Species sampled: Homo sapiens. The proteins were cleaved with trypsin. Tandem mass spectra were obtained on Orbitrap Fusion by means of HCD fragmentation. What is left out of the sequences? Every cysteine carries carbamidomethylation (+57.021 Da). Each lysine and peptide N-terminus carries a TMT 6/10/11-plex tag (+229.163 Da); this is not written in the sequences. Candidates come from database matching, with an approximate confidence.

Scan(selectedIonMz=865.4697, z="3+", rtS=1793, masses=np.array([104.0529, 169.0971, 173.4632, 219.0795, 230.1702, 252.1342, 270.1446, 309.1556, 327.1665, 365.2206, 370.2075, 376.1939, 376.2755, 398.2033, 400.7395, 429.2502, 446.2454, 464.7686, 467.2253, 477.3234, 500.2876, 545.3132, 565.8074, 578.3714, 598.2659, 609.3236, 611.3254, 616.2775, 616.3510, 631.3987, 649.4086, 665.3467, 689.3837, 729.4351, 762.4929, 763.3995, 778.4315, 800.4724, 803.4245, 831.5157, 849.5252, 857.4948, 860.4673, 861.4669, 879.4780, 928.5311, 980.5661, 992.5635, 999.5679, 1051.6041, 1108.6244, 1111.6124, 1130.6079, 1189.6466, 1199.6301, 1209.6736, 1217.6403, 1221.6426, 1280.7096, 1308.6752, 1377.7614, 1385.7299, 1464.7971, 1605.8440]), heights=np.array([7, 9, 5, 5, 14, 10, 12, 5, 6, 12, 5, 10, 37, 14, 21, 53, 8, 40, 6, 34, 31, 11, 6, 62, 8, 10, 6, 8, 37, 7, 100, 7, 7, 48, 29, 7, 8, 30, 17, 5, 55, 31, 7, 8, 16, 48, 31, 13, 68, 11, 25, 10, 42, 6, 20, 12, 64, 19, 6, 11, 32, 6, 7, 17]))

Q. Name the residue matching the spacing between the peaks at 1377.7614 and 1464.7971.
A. The gap is 87.0357, which matches serine (S), residue mass 87.0320.

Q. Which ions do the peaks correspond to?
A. 376.2755 -> y1 +K | 477.3234 -> y2 +T | 578.3714 -> y3 +T | 649.4086 -> y4 +A | 762.4929 -> y5 +I | 849.5252 -> y6 +S | 980.5661 -> y7 +M | 1051.6041 -> y8 +A | 1108.6244 -> y9 +G | 1209.6736 -> y10 +T | 1280.7096 -> y11 +A | 1377.7614 -> y12 +P | 689.3837 -> y12++ | 1464.7971 -> y13 +S | 446.2454 -> b2 +TD | 545.3132 -> b3 +V | 616.3510 -> b4 +A | 729.4351 -> b5 +I | 800.4724 -> b6 +A | 857.4948 -> b7 +G | 928.5311 -> b8 +A | 999.5679 -> b9 +A | 1130.6079 -> b10 +M | 1217.6403 -> b11 +S | 1385.7299 -> b13 +PA | 631.3987 -> y4-H2O | 831.5157 -> y6-H2O | 1199.6301 -> b11-H2O | 1189.6466 -> a11 | 169.0971 -> internal PA | 219.0795 -> internal MS | 252.1342 -> internal PAT-H2O | 270.1446 -> internal PAT | 327.1665 -> internal PATG | 398.2033 -> internal PATGA | 104.0529 -> imm(M) | 230.1702 -> intact tag

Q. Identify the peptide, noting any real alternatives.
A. TDVAIAGAAMSPATGAMSIATTK (very high)

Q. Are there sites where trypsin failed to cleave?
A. No, none.

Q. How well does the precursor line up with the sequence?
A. Since the calculated m/z is 865.4693, the error works out to +0.4 ppm.

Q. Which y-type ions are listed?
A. y1, y2, y3, y4, y5, y6, y7, y8, y9, y10, y11, y12 and y13.